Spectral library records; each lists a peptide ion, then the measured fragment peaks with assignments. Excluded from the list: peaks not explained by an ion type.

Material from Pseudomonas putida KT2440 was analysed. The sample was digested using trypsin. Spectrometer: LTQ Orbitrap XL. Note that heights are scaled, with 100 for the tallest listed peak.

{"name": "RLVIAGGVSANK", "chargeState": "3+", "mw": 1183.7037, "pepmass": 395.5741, "peak_mz": [84.08, 86.10, 87.06, 129.10, 130.09, 147.11, 261.16, 277.19, 332.19, 341.27, 369.26, 419.22, 454.35, 482.34, 518.30, 525.38, 553.38, 575.32, 632.33, 667.42, 703.37], "i": [15.54, 100.00, 2.58, 63.66, 10.02, 23.33, 21.30, 2.58, 9.85, 9.99, 68.02, 82.59, 30.50, 91.53, 2.55, 3.09, 15.75, 10.83, 42.06, 43.68, 10.30], "ion": ["imm. K-NH3", "imm. L/I", "imm. N", "y1-H2O", "y1-NH3", "y1", "y2", "b5^2+", "y3", "a3", "b3", "y4", "a4", "b4", "y5", "a5", "b5", "y6", "y7", "b7", "y8"]}
Posterior probability: 99%